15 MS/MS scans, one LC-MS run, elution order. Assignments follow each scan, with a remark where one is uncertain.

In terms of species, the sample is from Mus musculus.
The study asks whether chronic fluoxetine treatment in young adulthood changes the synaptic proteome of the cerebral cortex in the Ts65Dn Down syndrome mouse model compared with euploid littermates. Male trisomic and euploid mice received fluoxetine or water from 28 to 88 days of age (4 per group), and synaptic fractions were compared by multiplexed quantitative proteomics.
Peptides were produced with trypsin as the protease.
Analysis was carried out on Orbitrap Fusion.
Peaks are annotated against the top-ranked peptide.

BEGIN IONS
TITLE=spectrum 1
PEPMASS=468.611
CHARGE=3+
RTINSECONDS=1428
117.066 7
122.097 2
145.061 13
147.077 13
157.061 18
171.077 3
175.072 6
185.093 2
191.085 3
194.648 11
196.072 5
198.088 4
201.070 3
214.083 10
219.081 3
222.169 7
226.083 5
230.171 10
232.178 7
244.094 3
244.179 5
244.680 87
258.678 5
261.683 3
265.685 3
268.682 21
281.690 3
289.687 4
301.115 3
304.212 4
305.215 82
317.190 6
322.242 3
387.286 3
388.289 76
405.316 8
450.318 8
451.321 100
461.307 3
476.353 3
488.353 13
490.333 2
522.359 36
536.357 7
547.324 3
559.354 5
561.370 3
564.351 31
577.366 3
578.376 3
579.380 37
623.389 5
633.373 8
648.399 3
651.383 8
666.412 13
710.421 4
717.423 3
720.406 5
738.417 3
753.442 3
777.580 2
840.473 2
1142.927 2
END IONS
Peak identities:
| m/z | ion |
|---|---|
| 451.321 | y1 |
| 522.359 | y2 |
| 261.683 | y2^2 |
| 579.380 | y3 |
| 666.412 | y4 |
| 753.442 | y5 |
| 840.473 | y6 |
| 564.351 | b2 |
| 651.383 | b3 |
| 738.417 | b4 |
| 561.370 | y3-H2O |
| 648.399 | y4-H2O |
| 547.324 | b2-NH3 |
| 633.373 | b3-H2O |
| 317.190 | b3-H2O^2 |
| 720.406 | b4-H2O |
| 405.316 | a1 |
| 536.357 | a2 |
| 623.389 | a3 |
| 710.421 | a4 |
| 305.215 | tag ion |
Peptide candidates:
- K[TMTpro]MSSSGAK[TMTpro] | tentative
- [TMTpro]-KMSSSGAK[TMTpro] | tentative
Positional isomers that this scan does not fully resolve.
Protein's organism: Mus musculus
Measured neutral mass: 1402.811 Da

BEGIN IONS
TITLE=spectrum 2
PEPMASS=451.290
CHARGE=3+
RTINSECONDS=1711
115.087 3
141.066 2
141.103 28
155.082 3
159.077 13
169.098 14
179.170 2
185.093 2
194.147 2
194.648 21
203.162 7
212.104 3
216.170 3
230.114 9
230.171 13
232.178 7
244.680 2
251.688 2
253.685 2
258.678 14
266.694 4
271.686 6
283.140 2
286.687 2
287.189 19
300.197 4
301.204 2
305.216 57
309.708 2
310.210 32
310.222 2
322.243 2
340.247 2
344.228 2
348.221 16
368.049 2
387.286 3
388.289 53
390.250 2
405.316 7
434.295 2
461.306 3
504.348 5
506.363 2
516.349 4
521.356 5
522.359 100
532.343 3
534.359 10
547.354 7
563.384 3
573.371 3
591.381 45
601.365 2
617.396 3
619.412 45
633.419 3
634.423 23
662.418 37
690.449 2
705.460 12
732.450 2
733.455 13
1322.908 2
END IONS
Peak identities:
| m/z | ion |
|---|---|
| 522.359 | y2 |
| 619.412 | y3 |
| 310.210 | y3^2 |
| 690.449 | y4 |
| 534.359 | b2 |
| 591.381 | b3 |
| 662.418 | b4 |
| 733.455 | b5 |
| 434.295 | y1-NH3 |
| 504.348 | y2-H2O |
| 516.349 | b2-H2O |
| 258.678 | b2-H2O^2 |
| 573.371 | b3-H2O |
| 287.189 | b3-H2O^2 |
| 405.316 | a1 |
| 506.363 | a2 |
| 563.384 | a3 |
| 634.423 | a4 |
| 705.460 | a5 |
| 141.066 | int TG-H2O |
| 141.103 | int AP-CO |
| 159.077 | int TG |
| 169.098 | int AP |
| 212.104 | int TGA-H2O |
| 230.114 | int TGA |
| 305.216 | tag ion |
Peptide candidates:
- K[TMTpro]TGAAPAK[TMTpro] | leaning
Measured neutral mass: 1350.848 Da

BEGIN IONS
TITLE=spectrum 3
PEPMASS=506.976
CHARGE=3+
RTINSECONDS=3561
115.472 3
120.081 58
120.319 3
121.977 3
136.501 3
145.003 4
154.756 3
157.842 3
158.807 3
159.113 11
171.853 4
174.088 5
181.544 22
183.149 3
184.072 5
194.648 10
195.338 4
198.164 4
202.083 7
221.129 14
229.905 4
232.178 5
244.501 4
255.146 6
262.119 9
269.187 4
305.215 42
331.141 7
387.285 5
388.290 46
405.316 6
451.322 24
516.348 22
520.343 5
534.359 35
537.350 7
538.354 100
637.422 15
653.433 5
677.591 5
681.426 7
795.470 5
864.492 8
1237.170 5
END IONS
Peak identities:
| m/z | ion |
|---|---|
| 451.322 | y1 |
| 538.354 | y2 |
| 637.422 | y3 |
| 534.359 | b2 |
| 681.426 | b3 |
| 795.470 | b4 |
| 520.343 | y2-H2O |
| 516.348 | b2-H2O |
| 864.492 | b5-H2O |
| 405.316 | a1 |
| 653.433 | a3 |
| 174.088 | int NS-CO |
| 184.072 | int NS-H2O |
| 202.083 | int NS |
| 262.119 | int FN |
| 120.081 | Imm-F |
| 305.215 | tag ion |
Peptide candidates:
- K[TMTpro]TFNSVSK[TMTpro] | fairly confident
- [TMTpro]-KTFNSVSK[TMTpro] | doubtful
Positional isomers that this scan does not fully resolve.
Elemental formula: C56[13C]14H117N13[15N]4O19
Measured neutral mass: 1517.906 Da

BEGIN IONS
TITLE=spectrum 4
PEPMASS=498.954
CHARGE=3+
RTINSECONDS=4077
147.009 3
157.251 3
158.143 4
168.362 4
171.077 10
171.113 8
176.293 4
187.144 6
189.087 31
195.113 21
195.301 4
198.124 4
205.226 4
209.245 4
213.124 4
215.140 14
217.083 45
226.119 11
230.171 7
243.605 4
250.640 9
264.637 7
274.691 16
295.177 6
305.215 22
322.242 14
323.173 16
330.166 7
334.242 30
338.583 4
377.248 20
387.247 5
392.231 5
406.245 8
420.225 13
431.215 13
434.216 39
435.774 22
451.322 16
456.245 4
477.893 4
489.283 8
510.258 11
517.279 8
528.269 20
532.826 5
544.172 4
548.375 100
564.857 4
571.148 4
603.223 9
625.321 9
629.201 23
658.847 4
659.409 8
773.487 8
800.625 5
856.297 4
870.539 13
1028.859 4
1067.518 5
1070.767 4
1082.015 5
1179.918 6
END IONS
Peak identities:
| m/z | ion |
|---|---|
| 451.322 | y1 |
| 548.375 | y2 |
| 274.691 | y2^2 |
| 773.487 | y4 |
| 387.247 | y4^2 |
| 870.539 | y5 |
| 435.774 | y5^2 |
| 532.826 | y7^2 |
| 217.083 | b2 |
| 330.166 | b3 |
| 431.215 | b4 |
| 528.269 | b5 |
| 625.321 | b6 |
| 659.409 | y3-NH3 |
| 510.258 | b5-H2O |
| 189.087 | a2 |
| 187.144 | int IT-CO |
| 195.113 | int PP |
| 198.124 | int PQ-CO |
| 215.140 | int IT |
| 226.119 | int PQ |
| 323.173 | int PPQ |
| 420.225 | int PPPQ |
| 517.279 | int PPPPQ |
| 305.215 | tag ion |
Peptide candidates:
- SEITPPPPQPK[TMTpro] | confident
Elemental formula: C62[13C]7H112N14[15N]2O20
Protein's organism: Mus musculus
Measured neutral mass: 1493.840 Da

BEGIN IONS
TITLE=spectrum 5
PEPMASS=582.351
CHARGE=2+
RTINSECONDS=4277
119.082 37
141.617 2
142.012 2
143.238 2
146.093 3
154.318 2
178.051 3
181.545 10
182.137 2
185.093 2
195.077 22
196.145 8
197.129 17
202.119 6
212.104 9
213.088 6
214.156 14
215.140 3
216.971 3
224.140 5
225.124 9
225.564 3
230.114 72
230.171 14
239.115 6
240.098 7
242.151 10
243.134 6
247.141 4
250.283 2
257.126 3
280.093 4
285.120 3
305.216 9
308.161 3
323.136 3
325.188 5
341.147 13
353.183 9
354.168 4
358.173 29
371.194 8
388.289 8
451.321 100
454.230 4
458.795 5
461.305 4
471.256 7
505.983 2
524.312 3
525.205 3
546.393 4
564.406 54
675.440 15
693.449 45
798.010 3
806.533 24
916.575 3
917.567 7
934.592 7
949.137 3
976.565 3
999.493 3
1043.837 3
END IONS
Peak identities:
| m/z | ion |
|---|---|
| 451.321 | y1 |
| 564.406 | y2 |
| 693.449 | y3 |
| 806.533 | y4 |
| 934.592 | y5 |
| 230.114 | b2 |
| 358.173 | b3 |
| 471.256 | b4 |
| 546.393 | y2-H2O |
| 675.440 | y3-H2O |
| 916.575 | y5-H2O |
| 917.567 | y5-NH3 |
| 458.795 | y5-H2O^2 |
| 212.104 | b2-H2O |
| 213.088 | b2-NH3 |
| 341.147 | b3-NH3 |
| 454.230 | b4-NH3 |
| 202.119 | a2 |
| 214.156 | int QL-CO |
| 215.140 | int LE-CO |
| 225.124 | int LE-H2O |
| 242.151 | int QL |
| 243.134 | int LE |
| 257.126 | int QQ |
| 353.183 | int QLE-H2O |
| 371.194 | int QLE |
| 305.216 | tag ion |
Peptide candidates:
- TQQLELK[TMTpro] | leaning
- TQQLEIK[TMTpro] | doubtful
Leucine and isoleucine cannot be told apart here.
Measured neutral mass: 1162.687 Da

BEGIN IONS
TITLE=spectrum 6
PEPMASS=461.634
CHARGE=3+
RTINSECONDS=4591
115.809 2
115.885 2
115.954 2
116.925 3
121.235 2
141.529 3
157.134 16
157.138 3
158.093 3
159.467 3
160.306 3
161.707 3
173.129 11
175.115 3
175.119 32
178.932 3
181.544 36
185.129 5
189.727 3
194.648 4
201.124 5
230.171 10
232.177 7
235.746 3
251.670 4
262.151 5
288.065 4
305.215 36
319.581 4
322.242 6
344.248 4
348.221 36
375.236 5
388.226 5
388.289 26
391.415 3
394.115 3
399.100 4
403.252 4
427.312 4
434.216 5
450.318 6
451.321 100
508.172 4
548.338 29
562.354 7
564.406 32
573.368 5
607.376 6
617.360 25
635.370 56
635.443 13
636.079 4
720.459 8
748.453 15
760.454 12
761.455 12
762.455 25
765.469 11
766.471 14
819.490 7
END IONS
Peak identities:
| m/z | ion |
|---|---|
| 451.321 | y1 |
| 564.406 | y2 |
| 635.443 | y3 |
| 548.338 | b2 |
| 635.370 | b3 |
| 748.453 | b4 |
| 819.490 | b5 |
| 617.360 | b3-H2O |
| 607.376 | a3 |
| 720.459 | a4 |
| 305.215 | tag ion |
Peptide candidates:
- K[TMTpro]DSLAIK[TMTpro] | leaning
Measured neutral mass: 1381.880 Da

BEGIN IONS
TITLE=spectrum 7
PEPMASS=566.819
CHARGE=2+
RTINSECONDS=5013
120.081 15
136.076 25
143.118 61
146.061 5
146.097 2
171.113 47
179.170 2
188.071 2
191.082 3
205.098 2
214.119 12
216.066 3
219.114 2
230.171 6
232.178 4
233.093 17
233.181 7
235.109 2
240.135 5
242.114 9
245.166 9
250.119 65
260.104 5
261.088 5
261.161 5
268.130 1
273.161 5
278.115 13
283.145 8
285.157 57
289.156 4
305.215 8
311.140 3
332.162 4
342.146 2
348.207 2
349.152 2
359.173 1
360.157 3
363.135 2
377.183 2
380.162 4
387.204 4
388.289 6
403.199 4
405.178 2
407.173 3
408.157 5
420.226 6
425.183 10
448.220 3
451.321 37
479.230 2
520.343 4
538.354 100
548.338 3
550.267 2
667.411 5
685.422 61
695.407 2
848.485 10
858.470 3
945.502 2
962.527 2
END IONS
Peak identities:
| m/z | ion |
|---|---|
| 451.321 | y1 |
| 538.354 | y2 |
| 685.422 | y3 |
| 848.485 | y4 |
| 962.527 | y5 |
| 171.113 | b2 |
| 285.157 | b3 |
| 448.220 | b4 |
| 520.343 | y2-H2O |
| 667.411 | y3-H2O |
| 945.502 | y5-NH3 |
| 268.130 | b3-NH3 |
| 143.118 | a2 |
| 420.226 | a4 |
| 214.119 | int VN |
| 235.109 | int FS |
| 250.119 | int NY-CO |
| 278.115 | int NY |
| 283.145 | int YF-CO |
| 311.140 | int YF |
| 377.183 | int VNY |
| 425.183 | int NYF |
| 120.081 | Imm-F |
| 136.076 | Imm-Y |
| 305.215 | tag ion |
Peptide candidates:
- AVNYFSK[TMTpro] | confident
Elemental formula: C47[13C]7H82N10[15N]2O14
Measured neutral mass: 1131.623 Da

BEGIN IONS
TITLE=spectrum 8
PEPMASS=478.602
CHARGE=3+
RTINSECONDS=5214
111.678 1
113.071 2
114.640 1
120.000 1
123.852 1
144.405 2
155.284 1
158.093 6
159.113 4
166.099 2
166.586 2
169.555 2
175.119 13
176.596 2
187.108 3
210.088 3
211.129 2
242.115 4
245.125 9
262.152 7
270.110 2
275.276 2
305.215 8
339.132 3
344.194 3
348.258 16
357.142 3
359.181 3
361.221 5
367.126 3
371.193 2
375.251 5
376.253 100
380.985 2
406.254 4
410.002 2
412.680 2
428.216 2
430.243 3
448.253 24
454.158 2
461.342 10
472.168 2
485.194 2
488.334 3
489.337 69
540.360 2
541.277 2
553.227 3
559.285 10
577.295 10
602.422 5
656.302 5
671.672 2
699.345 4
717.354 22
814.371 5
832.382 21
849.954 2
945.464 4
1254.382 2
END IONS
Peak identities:
| m/z | ion |
|---|---|
| 175.119 | y1 |
| 262.152 | y2 |
| 361.221 | y3 |
| 448.253 | y4 |
| 577.295 | y5 |
| 717.354 | y7 |
| 359.181 | y7^2 |
| 832.382 | y8 |
| 945.464 | y9 |
| 376.253 | b1 |
| 489.337 | b2 |
| 602.422 | b3 |
| 158.093 | y1-NH3 |
| 245.125 | y2-NH3 |
| 344.194 | y3-NH3 |
| 430.243 | y4-H2O |
| 559.285 | y5-H2O |
| 699.345 | y7-H2O |
| 814.371 | y8-H2O |
| 348.258 | a1 |
| 461.342 | a2 |
| 159.113 | int SV-CO |
| 187.108 | int SV |
| 270.110 | int GT[Dehydrated]E |
| 357.142 | int GT[Dehydrated]ES |
| 305.215 | tag ion |
Peptide candidates:
- [TMTpro]-AIIDGT[Dehydrated]ESVSR | leaning
- [TMTpro]-AIIDGTE[Dehydrated]SVSR | doubtful
Positional isomers that this scan does not fully resolve.
Protein's organism: Mus musculus
Measured neutral mass: 1432.784 Da

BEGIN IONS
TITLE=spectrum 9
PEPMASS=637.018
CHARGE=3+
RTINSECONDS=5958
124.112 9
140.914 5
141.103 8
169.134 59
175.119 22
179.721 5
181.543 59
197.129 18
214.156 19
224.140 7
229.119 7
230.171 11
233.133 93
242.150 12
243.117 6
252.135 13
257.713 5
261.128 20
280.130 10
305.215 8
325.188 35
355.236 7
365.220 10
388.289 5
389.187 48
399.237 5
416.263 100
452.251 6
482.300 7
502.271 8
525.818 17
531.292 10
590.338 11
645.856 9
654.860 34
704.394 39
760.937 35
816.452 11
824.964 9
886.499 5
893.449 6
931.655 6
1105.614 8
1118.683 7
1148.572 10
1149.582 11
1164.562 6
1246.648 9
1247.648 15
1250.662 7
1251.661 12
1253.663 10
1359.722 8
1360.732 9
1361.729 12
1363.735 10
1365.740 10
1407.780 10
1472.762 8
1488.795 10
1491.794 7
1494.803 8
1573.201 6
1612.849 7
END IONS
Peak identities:
| m/z | ion |
|---|---|
| 175.119 | y1 |
| 416.263 | y4 |
| 531.292 | y5 |
| 482.300 | y6^2 |
| 525.818 | y7^2 |
| 590.338 | y8^2 |
| 654.860 | y9^2 |
| 1407.780 | y10 |
| 704.394 | y10^2 |
| 760.937 | y11^2 |
| 824.964 | y12^2 |
| 261.128 | b2 |
| 389.187 | b3 |
| 502.271 | b4 |
| 399.237 | y4-NH3 |
| 645.856 | y9-H2O^2 |
| 816.452 | y12-NH3^2 |
| 197.129 | b2-CH4SO |
| 243.117 | b2-H2O |
| 325.188 | b3-CH4SO |
| 1361.729 | b9-NH3 |
| 233.133 | a2 |
| 214.156 | int LQ-CO |
| 229.119 | int VE |
| 242.150 | int LQ |
| 355.236 | int LQL |
| 305.215 | tag ion |
Peptide candidates:
- M[Oxidation]LQLVEESK[TMTpro]DAGIR | confident
Elemental formula: C75[13C]7H142N20[15N]2O27S
Protein's organism: Mus musculus
Measured neutral mass: 1908.032 Da

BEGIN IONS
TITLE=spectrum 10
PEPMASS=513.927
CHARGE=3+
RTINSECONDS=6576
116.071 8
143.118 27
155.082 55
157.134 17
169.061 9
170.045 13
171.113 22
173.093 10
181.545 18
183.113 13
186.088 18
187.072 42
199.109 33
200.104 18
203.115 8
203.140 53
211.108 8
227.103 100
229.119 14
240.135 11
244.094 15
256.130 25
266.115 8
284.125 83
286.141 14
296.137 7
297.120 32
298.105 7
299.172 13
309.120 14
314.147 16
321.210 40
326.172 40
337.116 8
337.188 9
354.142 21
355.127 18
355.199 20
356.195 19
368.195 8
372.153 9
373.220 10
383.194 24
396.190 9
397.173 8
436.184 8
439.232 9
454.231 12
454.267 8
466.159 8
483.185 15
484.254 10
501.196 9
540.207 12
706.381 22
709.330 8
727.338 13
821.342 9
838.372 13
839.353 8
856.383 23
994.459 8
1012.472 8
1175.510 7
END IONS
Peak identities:
| m/z | ion |
|---|---|
| 203.140 | y2 |
| 171.113 | b2 |
| 299.172 | b3 |
| 356.195 | b4 |
| 484.254 | b5 |
| 727.338 | b8 |
| 856.383 | b9 |
| 1012.472 | b11 |
| 709.330 | b8-H2O |
| 838.372 | b9-H2O |
| 839.353 | b9-NH3 |
| 994.459 | b11-H2O |
| 143.118 | a2 |
Peptide candidates:
- VAQGQGEGEVGPEVAL | confident
Elemental formula: C65H106N18O25
Protein's organism: Mus musculus
Measured neutral mass: 1538.759 Da

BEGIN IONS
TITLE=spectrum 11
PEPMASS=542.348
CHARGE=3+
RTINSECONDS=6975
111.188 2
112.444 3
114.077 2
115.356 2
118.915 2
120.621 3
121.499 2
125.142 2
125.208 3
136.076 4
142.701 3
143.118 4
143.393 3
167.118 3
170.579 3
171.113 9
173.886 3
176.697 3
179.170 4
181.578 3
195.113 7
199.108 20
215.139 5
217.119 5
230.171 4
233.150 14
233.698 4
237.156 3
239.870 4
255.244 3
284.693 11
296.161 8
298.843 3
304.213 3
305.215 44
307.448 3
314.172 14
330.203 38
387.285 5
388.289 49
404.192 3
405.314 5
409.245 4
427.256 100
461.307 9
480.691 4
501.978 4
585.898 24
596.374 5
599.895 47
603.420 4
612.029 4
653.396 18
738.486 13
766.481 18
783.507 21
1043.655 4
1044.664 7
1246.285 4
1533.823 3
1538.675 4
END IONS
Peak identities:
| m/z | ion |
|---|---|
| 233.150 | y2 |
| 330.203 | y3 |
| 427.256 | y4 |
| 596.374 | b2 |
| 653.396 | b3 |
| 766.481 | b4 |
| 599.895 | b5^2 |
| 215.139 | y2-H2O |
| 409.245 | y4-H2O |
| 405.314 | a1 |
| 738.486 | a4 |
| 143.118 | int GL-CO |
| 167.118 | int PP-CO |
| 171.113 | int GL |
| 195.113 | int PP |
| 199.108 | int PT |
| 296.161 | int PPT |
| 603.420 | int GLK[TMTpro] |
| 136.076 | Imm-Y |
| 305.215 | tag ion |
Peptide candidates:
- K[TMTpro]YGLK[TMTpro]PPTL | leaning
- [TMTpro]-KYGLK[TMTpro]PPTL | doubtful
Positional isomers that this scan does not fully resolve.
Measured neutral mass: 1624.022 Da

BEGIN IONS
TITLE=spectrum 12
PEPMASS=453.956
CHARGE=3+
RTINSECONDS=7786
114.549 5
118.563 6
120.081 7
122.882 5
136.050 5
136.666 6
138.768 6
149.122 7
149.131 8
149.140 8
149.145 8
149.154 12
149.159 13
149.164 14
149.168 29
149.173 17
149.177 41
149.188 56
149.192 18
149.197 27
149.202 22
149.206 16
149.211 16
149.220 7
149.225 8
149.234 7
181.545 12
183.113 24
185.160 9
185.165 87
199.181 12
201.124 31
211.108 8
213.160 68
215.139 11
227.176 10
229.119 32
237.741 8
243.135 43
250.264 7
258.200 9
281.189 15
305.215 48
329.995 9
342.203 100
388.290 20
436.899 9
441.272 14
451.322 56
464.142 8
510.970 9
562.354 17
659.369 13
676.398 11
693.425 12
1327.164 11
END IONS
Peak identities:
| m/z | ion |
|---|---|
| 451.322 | y1 |
| 693.425 | y3 |
| 213.160 | b2 |
| 342.203 | b3 |
| 441.272 | b4 |
| 562.354 | y2-NH3 |
| 676.398 | y3-NH3 |
| 185.165 | a2 |
| 305.215 | tag ion |
Peptide candidates:
- VLEVLLNQK[TMTpro] | confident
Elemental formula: C56[13C]7H111N13[15N]2O17
Protein's organism: Mus musculus
Measured neutral mass: 1358.846 Da

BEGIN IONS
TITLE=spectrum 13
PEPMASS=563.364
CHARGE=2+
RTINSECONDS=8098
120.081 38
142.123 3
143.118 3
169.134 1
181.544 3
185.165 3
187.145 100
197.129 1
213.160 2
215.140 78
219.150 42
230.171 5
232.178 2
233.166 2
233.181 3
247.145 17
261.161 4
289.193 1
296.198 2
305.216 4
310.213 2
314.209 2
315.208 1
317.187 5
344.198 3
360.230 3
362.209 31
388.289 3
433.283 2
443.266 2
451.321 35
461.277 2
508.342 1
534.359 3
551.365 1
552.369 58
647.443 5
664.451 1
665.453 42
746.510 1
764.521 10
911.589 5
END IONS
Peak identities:
| m/z | ion |
|---|---|
| 451.321 | y1 |
| 552.369 | y2 |
| 665.453 | y3 |
| 764.521 | y4 |
| 911.589 | y5 |
| 215.140 | b2 |
| 362.209 | b3 |
| 461.277 | b4 |
| 534.359 | y2-H2O |
| 647.443 | y3-H2O |
| 746.510 | y4-H2O |
| 197.129 | b2-H2O |
| 344.198 | b3-H2O |
| 443.266 | b4-H2O |
| 187.145 | a2 |
| 433.283 | a4 |
| 185.165 | int VL-CO |
| 213.160 | int VL |
| 219.150 | int FV-CO |
| 233.166 | int IF-CO |
| 247.145 | int FV |
| 261.161 | int IF |
| 296.198 | int VLT-H2O |
| 314.209 | int VLT |
| 360.230 | int IFV |
| 120.081 | Imm-F |
| 305.216 | tag ion |
Peptide candidates:
- TIFVLTK[TMTpro] | confident
Elemental formula: C48[13C]7H93N9[15N]2O13
Measured neutral mass: 1124.713 Da

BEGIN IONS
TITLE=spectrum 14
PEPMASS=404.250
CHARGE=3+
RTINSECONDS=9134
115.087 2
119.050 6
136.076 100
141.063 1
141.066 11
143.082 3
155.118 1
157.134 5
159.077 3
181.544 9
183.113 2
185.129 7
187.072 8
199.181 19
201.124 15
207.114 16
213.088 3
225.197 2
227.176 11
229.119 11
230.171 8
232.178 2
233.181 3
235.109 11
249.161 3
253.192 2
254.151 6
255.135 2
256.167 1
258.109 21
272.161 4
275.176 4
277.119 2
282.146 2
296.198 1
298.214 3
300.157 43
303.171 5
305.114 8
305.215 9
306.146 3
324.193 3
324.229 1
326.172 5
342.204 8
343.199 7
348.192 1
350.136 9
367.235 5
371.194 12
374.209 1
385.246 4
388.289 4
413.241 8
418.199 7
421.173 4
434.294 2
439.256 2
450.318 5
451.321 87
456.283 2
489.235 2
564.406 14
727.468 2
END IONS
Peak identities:
| m/z | ion |
|---|---|
| 451.321 | y1 |
| 564.406 | y2 |
| 727.468 | y3 |
| 187.072 | b2 |
| 300.157 | b3 |
| 413.241 | b4 |
| 434.294 | y1-NH3 |
| 282.146 | b3-H2O |
| 159.077 | a2 |
| 272.161 | a3 |
| 385.246 | a4 |
| 157.134 | int IA-CO |
| 185.129 | int IA |
| 199.181 | int LI-CO |
| 201.124 | int DL-CO |
| 207.114 | int AY-CO |
| 227.176 | int LI |
| 229.119 | int DL |
| 235.109 | int AY |
| 298.214 | int LIA |
| 342.204 | int DLI |
| 348.192 | int IAY |
| 136.076 | Imm-Y |
| 305.215 | tag ion |
Peptide candidates:
- ADLIAYLK[TMTpro] | confident
Elemental formula: C51[13C]7H96N10[15N]2O15
Protein's organism: Mus musculus
Measured neutral mass: 1209.728 Da

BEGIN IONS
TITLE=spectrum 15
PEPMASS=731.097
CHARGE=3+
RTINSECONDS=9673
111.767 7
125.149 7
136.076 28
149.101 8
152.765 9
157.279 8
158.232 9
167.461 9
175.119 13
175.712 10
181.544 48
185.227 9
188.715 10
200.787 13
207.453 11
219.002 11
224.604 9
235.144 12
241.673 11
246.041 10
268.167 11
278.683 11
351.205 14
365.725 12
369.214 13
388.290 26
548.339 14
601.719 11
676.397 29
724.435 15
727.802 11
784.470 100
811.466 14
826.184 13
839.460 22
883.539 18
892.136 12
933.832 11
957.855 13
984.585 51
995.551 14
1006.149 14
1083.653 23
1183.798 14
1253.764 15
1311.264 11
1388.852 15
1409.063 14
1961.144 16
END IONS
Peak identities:
| m/z | ion |
|---|---|
| 175.119 | y1 |
| 784.470 | y8 |
| 883.539 | y9 |
| 984.585 | y10 |
| 1083.653 | y11 |
| 1253.764 | y13 |
| 548.339 | b2 |
| 676.397 | b4 |
| 839.460 | b5 |
| 995.551 | b7 |
| 811.466 | a5 |
| 268.167 | int PVA |
| 369.214 | int PVAT |
| 724.435 | int K[TMTpro]AGY |
| 136.076 | Imm-Y |
Peptide candidates:
- DK[TMTpro]AGYVGLVTVPVATLAGR | confident
Elemental formula: C93[13C]7H168N24[15N]2O28
Protein's organism: Mus musculus
Measured neutral mass: 2190.269 Da